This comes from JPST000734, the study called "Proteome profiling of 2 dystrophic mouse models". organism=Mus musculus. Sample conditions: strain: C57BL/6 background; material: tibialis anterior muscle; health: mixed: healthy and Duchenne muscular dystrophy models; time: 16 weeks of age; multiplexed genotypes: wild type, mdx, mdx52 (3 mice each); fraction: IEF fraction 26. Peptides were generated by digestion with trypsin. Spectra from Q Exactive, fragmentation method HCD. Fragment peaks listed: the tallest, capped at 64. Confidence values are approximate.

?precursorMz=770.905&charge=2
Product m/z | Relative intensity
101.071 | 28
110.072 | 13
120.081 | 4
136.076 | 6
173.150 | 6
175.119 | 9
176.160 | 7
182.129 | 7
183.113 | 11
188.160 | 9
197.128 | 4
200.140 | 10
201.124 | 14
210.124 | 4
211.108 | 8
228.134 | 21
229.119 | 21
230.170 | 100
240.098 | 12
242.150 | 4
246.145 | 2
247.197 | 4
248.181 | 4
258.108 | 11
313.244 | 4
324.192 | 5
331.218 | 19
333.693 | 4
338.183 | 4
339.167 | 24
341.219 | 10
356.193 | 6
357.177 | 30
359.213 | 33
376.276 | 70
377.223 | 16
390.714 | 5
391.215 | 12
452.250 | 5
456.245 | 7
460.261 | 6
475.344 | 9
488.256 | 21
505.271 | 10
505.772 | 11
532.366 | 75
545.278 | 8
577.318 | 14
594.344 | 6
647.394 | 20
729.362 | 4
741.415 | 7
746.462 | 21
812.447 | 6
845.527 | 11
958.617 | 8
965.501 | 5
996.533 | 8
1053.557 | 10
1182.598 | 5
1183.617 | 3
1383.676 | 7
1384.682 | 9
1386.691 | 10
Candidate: [+229.1629]-EEGPSAFW[+31.9898]K[+229.1629]
Probability correct: 90%
PTMs: a TMT 6/10/11-plex tag on the N-terminus, dioxidation on W8 and a TMT 6/10/11-plex tag on K9; Monoisotopic mass: 1539.7975 Da; Matched intensity: 37%; Backbone bonds with an ion: 7 of 8; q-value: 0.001; Order not shown by the fragments: P4-S5
Fragment assignments: 376.276 y1 +K[+229.1629], 594.344 y2 +W[+31.9898], 741.415 y3 +F, 812.447 y4 +A, 996.533 y6 +PS, 1053.557 y7 +G, 1182.598 y8 +E, 359.213 b1 +[+229.1629]-E, 488.256 b2 +E, 545.278 b3 +G, 729.362 b5 +PS, 577.318 y2-NH3, 331.218 a1, 460.261 a2, 120.081 immonium F, 230.170 intact tag